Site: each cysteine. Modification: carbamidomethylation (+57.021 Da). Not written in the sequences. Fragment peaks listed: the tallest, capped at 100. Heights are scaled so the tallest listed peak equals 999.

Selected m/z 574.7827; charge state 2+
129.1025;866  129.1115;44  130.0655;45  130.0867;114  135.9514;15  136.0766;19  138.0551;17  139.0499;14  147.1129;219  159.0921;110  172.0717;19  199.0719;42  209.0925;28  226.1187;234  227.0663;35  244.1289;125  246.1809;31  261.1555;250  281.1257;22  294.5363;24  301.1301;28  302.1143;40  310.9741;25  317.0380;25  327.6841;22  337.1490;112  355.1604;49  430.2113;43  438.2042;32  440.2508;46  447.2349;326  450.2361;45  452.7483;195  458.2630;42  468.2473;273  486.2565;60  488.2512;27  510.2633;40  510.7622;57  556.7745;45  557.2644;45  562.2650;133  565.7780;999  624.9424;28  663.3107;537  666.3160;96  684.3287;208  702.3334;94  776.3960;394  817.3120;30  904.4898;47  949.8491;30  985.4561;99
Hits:
1) EDKLTDWNK, 0.99
Calculated monoisotopic mass: 1147.5510 Da | Error: -0.1 ppm | Share of listed intensity explained: 77% | Source protein: RNA-binding protein 6 (RBM6, P78332) | Measured neutral mass: 1147.551 Da
Fragment assignments: y1-H2O = 129.1025 | y1-NH3 = 130.0867 | y1 = 147.1129 | imm(W) = 159.0921 | b2-H2O = 227.0663 | y2-NH3 = 244.1289 | y2 = 261.1555 | int. WN = 301.1301 | int. DW = 302.1143 | b3-H2O = 355.1604 | y3-NH3 = 430.2113 | y3 = 447.2349 | y7^2+ = 452.7483 | a4 = 458.2630 | b4-H2O = 468.2473 | b4 = 486.2565 | y8^2+ = 510.2633 | y4 = 562.2650 | p-H2O^2+ = 565.7780 | y5 = 663.3107 | b6 = 702.3334 | y6 = 776.3960 | y7 = 904.4898

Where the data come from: Organism: Homo sapiens. Fragmentation was carried out by HCD.